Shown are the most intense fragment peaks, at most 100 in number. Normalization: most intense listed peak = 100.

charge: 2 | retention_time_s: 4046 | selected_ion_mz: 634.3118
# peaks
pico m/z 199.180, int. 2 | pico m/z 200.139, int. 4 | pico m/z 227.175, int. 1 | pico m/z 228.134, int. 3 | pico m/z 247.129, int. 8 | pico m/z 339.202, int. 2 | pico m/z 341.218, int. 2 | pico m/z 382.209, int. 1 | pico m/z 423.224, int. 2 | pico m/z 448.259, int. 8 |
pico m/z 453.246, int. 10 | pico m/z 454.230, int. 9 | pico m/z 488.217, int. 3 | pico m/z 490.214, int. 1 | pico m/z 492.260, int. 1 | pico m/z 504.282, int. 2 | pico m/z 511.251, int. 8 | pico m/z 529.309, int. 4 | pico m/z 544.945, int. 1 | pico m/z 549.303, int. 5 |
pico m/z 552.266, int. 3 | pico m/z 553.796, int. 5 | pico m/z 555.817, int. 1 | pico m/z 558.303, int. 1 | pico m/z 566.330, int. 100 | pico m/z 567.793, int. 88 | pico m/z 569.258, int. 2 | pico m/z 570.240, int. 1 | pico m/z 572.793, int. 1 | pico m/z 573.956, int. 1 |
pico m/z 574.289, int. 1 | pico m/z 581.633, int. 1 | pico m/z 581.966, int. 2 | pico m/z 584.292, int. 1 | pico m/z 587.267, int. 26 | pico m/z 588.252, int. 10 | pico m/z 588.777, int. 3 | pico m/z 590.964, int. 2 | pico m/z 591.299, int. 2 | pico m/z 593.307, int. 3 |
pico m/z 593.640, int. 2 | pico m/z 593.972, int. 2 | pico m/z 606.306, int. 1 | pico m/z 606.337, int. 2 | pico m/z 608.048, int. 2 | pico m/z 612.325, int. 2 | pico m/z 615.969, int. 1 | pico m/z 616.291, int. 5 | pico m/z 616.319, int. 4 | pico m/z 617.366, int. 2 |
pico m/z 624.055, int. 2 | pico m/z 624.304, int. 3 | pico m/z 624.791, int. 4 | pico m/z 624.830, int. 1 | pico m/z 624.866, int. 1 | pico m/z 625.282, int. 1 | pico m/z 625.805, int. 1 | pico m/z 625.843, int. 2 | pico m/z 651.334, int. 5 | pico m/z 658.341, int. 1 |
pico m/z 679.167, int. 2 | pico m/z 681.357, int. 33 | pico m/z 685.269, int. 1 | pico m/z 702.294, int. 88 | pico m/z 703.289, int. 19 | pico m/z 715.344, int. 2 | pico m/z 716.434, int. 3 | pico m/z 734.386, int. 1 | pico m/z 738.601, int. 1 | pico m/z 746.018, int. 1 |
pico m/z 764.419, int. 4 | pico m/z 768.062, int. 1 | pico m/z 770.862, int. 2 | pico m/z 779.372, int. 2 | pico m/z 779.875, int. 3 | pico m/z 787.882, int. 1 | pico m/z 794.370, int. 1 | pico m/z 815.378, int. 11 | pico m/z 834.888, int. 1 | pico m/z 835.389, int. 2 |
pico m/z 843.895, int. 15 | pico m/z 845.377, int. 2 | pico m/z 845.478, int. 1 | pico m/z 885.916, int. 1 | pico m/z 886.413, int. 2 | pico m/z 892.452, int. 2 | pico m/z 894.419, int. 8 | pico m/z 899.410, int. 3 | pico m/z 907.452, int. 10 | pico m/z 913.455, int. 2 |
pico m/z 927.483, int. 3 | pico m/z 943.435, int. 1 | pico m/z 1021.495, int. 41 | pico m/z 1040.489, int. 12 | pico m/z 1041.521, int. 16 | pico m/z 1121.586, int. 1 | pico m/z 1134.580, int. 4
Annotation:
| m/z | ion |
|---|---|
| 247.129 | y2 +ID |
| 490.214 | y4 +NE |
| 587.267 | y5 +P |
| 702.294 | y6 +D |
| 815.378 | y7 +L |
| 886.413 | y8 +A |
| 943.435 | y9 +G |
| 1040.489 | y10 +P |
| 228.134 | b2 +NI |
| 382.209 | b4 +PG |
| 453.246 | b5 +A |
| 566.330 | b6 +L |
| 681.357 | b7 +D |
| 892.452 | b9 +PN |
| 1021.495 | b10 +E |
| 1134.580 | b11 +I |
| 569.258 | y5-H2O |
| 570.240 | y5-NH3 |
| 685.269 | y6-NH3 |
| 549.303 | b6-NH3 |
| 200.139 | a2 |
| 625.805 | precursor-NH3(2+) |
| 339.202 | internal IPGA |
| 454.230 | internal PNEI |
Plausible peptides:
1. NIPGALDPNEID (almost certain)
Molecular formula: C54H86N14O21 | Precursor mass error: -0.1 ppm | Bonds covered: 10 of 11 | Order taken from the database: N1-I2

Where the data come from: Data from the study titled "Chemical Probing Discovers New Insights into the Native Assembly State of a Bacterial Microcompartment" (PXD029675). Taxonomy: Salmonella enterica subsp. enterica serovar Typhimurium str. LT2. Chemical probes were used to study the native assembly state of a bacterial microcompartment from Salmonella typhimurium LT2. Purified microcompartments were cross-linked with DSSO and analysed by cross-linking mass spectrometry to map protein-protein interactions among shell and cargo proteins. The runs are search results of one cross-linked sample acquired with different fragmentation strategies. Conditions of this sample: strain: LT2; treatment: DSSO cross-linker. Proteolytic enzyme: trypsin. Which instrument and fragmentation? Orbitrap Fusion Lumos and CID.